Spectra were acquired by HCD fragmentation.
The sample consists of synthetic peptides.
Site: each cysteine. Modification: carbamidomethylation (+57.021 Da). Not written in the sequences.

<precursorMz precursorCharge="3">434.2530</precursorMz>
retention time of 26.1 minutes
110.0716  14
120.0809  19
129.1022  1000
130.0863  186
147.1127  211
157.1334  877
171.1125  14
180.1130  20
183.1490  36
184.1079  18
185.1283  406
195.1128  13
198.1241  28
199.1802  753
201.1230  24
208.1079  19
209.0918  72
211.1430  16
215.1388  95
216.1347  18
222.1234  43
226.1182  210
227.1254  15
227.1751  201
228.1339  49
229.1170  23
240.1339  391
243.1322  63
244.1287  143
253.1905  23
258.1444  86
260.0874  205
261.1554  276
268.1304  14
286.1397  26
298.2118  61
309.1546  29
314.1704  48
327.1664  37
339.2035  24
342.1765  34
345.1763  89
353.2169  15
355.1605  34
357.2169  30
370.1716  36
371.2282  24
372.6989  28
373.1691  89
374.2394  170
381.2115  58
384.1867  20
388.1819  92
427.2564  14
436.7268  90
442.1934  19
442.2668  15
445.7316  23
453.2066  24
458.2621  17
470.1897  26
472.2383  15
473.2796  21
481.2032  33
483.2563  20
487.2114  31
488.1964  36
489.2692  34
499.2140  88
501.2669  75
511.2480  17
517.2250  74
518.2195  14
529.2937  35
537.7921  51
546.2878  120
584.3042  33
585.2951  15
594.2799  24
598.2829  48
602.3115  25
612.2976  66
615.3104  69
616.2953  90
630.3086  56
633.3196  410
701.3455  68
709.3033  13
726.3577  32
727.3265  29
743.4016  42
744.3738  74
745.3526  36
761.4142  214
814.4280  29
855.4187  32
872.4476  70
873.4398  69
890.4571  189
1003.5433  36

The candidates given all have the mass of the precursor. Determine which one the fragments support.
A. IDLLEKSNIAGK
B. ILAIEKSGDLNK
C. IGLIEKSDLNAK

B

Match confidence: near certain
Fragment matches:
  129.1022 y1-H2O
  130.0863 y1-NH3
  147.1127 y1
  157.1334 int. LA-CO
  185.1283 int. LA
  198.1241 int. KS-H2O
  199.1802 a2
  201.1230 int. DL-CO
  215.1388 int. IE-CO
  216.1347 int. KS
  227.1751 b2
  228.1339 int. LN
  229.1170 int. DL
  240.1339 int. EK-H2O
  243.1322 int. IE
  244.1287 y2-NH3
  258.1444 int. EK
  260.0874 int. SGD
  261.1554 y2
  286.1397 int. GDL
  298.2118 b3
  314.1704 int. AIE
  327.1664 int. EKS-H2O
  345.1763 int. EKS
  353.2169 int. IEK-H2O
  357.2169 y3-NH3
  371.2282 int. IEK
  372.6989 y7-NH3²⁺
  373.1691 int. SGDL
  374.2394 y3
  381.2115 y7²⁺
  388.1819 int. KSGD
  427.2564 int. LAIE
  436.7268 y8-H2O²⁺
  442.2668 int. AIEK
  445.7316 y8²⁺
  458.2621 int. IEKS
  472.2383 y4-NH3
  489.2692 y4
  537.7921 y10²⁺
  546.2878 y5
  615.3104 y6-H2O
  616.2953 y6-NH3
  633.3196 y6
  743.4016 y7-H2O
  761.4142 y7
  872.4476 y8-H2O
  890.4571 y8
  1003.5433 y9